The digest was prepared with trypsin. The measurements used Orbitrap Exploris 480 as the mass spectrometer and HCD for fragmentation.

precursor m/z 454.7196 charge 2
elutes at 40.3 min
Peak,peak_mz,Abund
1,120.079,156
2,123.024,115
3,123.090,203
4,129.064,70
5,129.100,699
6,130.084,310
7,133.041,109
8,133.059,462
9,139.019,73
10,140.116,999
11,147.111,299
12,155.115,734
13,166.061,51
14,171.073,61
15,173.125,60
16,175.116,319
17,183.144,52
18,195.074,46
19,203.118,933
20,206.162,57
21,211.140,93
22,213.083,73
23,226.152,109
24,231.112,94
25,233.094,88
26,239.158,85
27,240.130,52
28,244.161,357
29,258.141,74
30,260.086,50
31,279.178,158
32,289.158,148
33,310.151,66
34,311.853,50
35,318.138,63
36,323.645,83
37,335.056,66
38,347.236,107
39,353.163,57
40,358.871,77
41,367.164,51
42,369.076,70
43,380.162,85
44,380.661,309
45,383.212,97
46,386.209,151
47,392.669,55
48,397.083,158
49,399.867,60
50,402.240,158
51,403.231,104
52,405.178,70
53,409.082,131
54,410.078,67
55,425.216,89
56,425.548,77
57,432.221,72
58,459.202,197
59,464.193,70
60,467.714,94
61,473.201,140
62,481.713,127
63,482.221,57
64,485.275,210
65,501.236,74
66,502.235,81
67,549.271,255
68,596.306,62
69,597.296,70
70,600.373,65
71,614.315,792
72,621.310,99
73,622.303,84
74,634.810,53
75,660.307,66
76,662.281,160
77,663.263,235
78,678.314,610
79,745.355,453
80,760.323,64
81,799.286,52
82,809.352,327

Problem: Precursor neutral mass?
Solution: 907.425 Da; that is (m/z − 1.00728) times 2.

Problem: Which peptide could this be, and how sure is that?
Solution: VMEM[Oxidation]LNR
Probability: 0.99

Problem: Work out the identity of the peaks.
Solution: y1 = 175.116, y2 = 289.158, y3 = 402.240, y4 = 549.271, y5 = 678.314, y6 = 809.352, y6^2+ = 405.178, b2 = 231.112, y4-64 = 485.275, y5-64 = 614.315, y5-18 = 660.307, y6-64 = 745.355, a2 = 203.118

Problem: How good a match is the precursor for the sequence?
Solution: Calculated m/z 454.7201 implies an error of -1.0 ppm.

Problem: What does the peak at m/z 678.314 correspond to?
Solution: Assignment for m/z 678.314: y5, i.e. the last 5 residues (EMLNR), charge 1+.

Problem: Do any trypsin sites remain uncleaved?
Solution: No missed cleavages.